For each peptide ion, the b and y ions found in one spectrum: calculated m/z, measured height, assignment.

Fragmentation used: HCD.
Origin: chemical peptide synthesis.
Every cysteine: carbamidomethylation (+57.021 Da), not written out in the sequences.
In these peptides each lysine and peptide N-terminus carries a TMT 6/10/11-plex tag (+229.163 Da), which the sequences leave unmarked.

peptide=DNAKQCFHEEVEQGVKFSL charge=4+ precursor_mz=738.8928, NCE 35
110.07 [0.180] <immonium H>,
132.10 [0.020] <y1>,
219.13 [0.040] <y2>,
345.20 [0.050] <b1>,
444.27 [0.090] <b4++>,
459.24 [0.020] <b2>,
487.26 [0.270] <b8+++>,
508.30 [0.120] <b5++>,
530.28 [0.500] <b3>,
573.28 [1.000] <b10+++>,
588.32 [0.240] <b6++>,
606.31 [0.260] <b11+++>,
649.32 [0.240] <b12+++>,
661.85 [0.390] <b7++>,
692.01 [0.100] <b13+++>,
711.01 [0.070] <b14+++>,
723.46 [0.210] <y4>,
730.38 [0.190] <b8++>,
744.04 [0.010] <b15+++>,
794.90 [0.090] <b9++>,
822.53 [0.050] <y5>,
859.42 [0.150] <b10++>,
863.12 [0.020] <b16+++>,
879.55 [0.200] <y6>,
908.96 [0.050] <b11++>,
973.48 [0.050] <b12++>,
1007.61 [0.070] <y7>,
1066.02 [0.010] <b14++>,
1136.65 [0.060] <y8>,
1235.72 [0.020] <y9>

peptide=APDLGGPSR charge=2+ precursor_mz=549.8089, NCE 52
175.12 [1.000] <y1>,
262.15 [0.030] <y2>,
301.21 [0.550] <b1>,
359.20 [0.120] <y3>,
398.26 [0.030] <b2>,
416.23 [0.080] <y4>,
473.25 [0.130] <y5>,
513.29 [0.690] <b3>,
586.33 [0.620] <y6>,
626.37 [0.060] <b4>,
683.39 [0.100] <b5>,
701.36 [0.020] <y7>,
740.41 [0.110] <b6>,
798.41 [0.060] <y8>

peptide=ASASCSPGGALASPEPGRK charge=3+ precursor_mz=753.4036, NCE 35
301.21 [0.380] <b1>,
343.73 [0.870] <y4++>,
376.28 [0.300] <y1>,
388.24 [0.300] <b2>,
456.78 [0.340] <y6++>,
459.28 [0.340] <b3>,
500.29 [0.170] <y7++>,
535.81 [0.160] <y8++>,
546.31 [0.340] <b4>,
592.35 [0.200] <y9++>,
627.87 [0.070] <y10++>,
656.38 [0.100] <y11++>,
684.89 [0.050] <y12++>,
686.45 [0.670] <y4>,
706.34 [0.560] <b5>,
733.42 [0.610] <y13++>,
776.94 [0.190] <y14++>,
793.37 [1.000] <b6>,
815.49 [0.040] <y5>,
856.95 [0.070] <y15++>,
900.47 [0.220] <y16++>,
912.55 [0.720] <y6>,
935.99 [0.140] <y17++>,
941.97 [0.100] <b18++>,
947.45 [0.110] <b8>,
979.50 [0.270] <y18++>,
999.58 [0.450] <y7>,
1004.47 [0.260] <b9>,
1070.62 [0.510] <y8>,
1075.50 [0.580] <b10>,
1183.70 [0.200] <y9>,
1188.59 [0.180] <b11>,
1254.74 [0.060] <y10>,
1259.63 [0.160] <b12>,
1311.76 [0.110] <y11>,
1346.66 [0.160] <b13>,
1368.78 [0.160] <y12>,
1465.83 [0.360] <y13>,
1552.86 [0.100] <y14>,
1572.75 [0.120] <b15>

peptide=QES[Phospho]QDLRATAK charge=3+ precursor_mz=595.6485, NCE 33
358.23 [0.020] <b1>,
376.28 [0.030] <y1>,
388.25 [0.020] <y5++>,
444.80 [1.000] <y6++>,
447.31 [0.020] <y2>,
487.27 [0.020] <b2>,
502.31 [0.010] <y7++>,
548.36 [0.020] <y3>,
566.34 [0.070] <y8++>,
583.77 [0.010] <b7++>,
619.40 [0.050] <y4>,
897.36 [0.070] <b5>

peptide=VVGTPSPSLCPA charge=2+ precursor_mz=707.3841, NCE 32
187.11 [1.000] <y2>,
329.24 [0.050] <b1>,
347.14 [0.290] <y3>,
428.31 [0.090] <b2>,
485.33 [0.040] <b3>,
586.38 [0.390] <b4>,
644.31 [0.040] <y6>,
770.46 [0.410] <b6>,
954.55 [0.160] <b8>,
1067.63 [0.230] <b9>,
1227.66 [0.260] <b10>

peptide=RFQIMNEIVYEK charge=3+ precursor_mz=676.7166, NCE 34
193.64 [0.030] <b1++>,
331.20 [0.140] <b3++>,
334.69 [0.020] <y3++>,
376.28 [0.530] <y1>,
386.27 [0.040] <b1>,
387.74 [0.060] <b4++>,
453.27 [0.160] <b5++>,
505.32 [0.460] <y2>,
510.29 [0.430] <b6++>,
533.34 [0.050] <b2>,
574.81 [1.000] <b7++>,
631.35 [0.200] <b8++>,
661.40 [0.070] <b3>,
668.38 [0.800] <y3>,
680.88 [0.090] <b9++>,
767.45 [0.520] <y4>,
774.48 [0.050] <b4>,
880.53 [0.110] <y5>,
905.52 [0.070] <b5>,
1009.58 [0.040] <y6>,
1019.57 [0.130] <b6>,
1123.62 [0.040] <y7>,
1148.61 [0.380] <b7>,
1254.66 [0.020] <y8>,
1261.69 [0.080] <b8>,
1360.76 [0.030] <b9>